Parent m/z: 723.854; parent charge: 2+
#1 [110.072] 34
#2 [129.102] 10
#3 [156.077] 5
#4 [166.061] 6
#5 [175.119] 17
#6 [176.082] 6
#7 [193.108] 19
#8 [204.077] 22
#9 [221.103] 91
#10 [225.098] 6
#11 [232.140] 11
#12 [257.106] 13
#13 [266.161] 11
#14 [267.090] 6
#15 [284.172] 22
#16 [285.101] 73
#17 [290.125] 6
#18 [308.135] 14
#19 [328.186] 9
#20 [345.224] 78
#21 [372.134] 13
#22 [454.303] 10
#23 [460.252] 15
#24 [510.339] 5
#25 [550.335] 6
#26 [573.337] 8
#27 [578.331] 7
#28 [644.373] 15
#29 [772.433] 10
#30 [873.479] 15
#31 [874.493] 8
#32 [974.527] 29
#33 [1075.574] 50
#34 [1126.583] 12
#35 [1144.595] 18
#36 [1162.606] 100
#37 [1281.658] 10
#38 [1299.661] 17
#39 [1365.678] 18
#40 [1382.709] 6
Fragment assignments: 175.12: y1 | 232.14: y2 | 345.22: y3 | 460.25: y4 | 573.34: y5 | 644.37: y6 | 772.43: y7 | 873.48: y8 | 974.53: y9 | 1075.57: y10 | 1162.61: y11 | 1299.66: y12 | 285.10: b2 | 372.13: b3 | 1144.60: y11-H2O | 1281.66: y12-H2O | 221.10: b2-CH4SO | 267.09: b2-H2O | 308.14: b3-CH4SO | 257.11: a2 | 225.10: internal HS | 110.07: imm(H)
ID: M(+15.99)HSTTTQAIDIGR
Match confidence: 99%
Competing matches: none close
Theoretical neutral mass: 1445.6933 Da | Matched intensity: 77% | Neutral mass: 1445.693 Da

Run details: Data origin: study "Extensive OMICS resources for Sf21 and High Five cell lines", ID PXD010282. The study's record names Spodoptera frugiperda and Trichoplusia ni. Conditions of this sample: strain: Sf21; material: cells; extract: tryptic peptides, high pH reversed-phase prefractionated; method: MaxQuant Andromeda peak list, HCD FTMS. The proteins had been digested by trypsin. Peaks come from MaxQuant's processed lists, in which most multiply charged fragments are given as 1+.